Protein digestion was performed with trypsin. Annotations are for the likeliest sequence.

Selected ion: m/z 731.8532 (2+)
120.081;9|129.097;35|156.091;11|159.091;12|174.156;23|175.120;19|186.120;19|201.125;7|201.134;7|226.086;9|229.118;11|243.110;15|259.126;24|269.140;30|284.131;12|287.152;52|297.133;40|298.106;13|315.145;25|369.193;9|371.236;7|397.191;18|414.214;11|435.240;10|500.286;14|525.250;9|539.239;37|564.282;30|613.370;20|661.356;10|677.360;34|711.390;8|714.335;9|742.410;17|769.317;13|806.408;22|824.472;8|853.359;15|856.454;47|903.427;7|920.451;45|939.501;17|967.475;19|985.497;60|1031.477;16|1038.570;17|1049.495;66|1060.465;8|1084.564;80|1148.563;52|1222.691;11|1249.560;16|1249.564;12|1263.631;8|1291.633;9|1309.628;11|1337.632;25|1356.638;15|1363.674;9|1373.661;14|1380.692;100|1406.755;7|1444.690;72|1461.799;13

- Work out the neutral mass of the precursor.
  The value is 1461.692 Da, the product of (m/z − 1.00728) and 2.

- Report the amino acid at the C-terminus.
  Arginine [R].

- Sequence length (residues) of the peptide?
  11 residues in total.

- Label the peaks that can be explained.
  175.120 y1 +R, 435.240 y3 +M[Oxidation]L, 564.282 y4 +E, 677.360 y5 +I, 806.408 y6 +E, 920.451 y7 +N, 1049.495 y8 +E, 525.250 y8^2, 1148.563 y9 +V, 315.145 b2 +QW, 414.214 b3 +V, 500.286 y4-CH4SO, 613.370 y5-CH4SO, 742.410 y6-CH4SO, 856.454 y7-CH4SO, 903.427 y7-NH3, 985.497 y8-CH4SO, 1031.477 y8-H2O, 1084.564 y9-CH4SO, 297.133 b2-H2O, 397.191 b3-NH3, 769.317 b6-NH3, 287.152 a2, 159.091 Imm-W

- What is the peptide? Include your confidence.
  QWVENEIEM[Oxidation]LR (99%)

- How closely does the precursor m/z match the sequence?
  Calculation gives m/z 731.8534, hence an error of -0.3 ppm.

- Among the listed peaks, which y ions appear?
  y1, y3, y4, y5, y6, y7, y8 and y9.

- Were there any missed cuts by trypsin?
  Missed cleavages: none.

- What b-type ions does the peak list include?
  b2 and b3.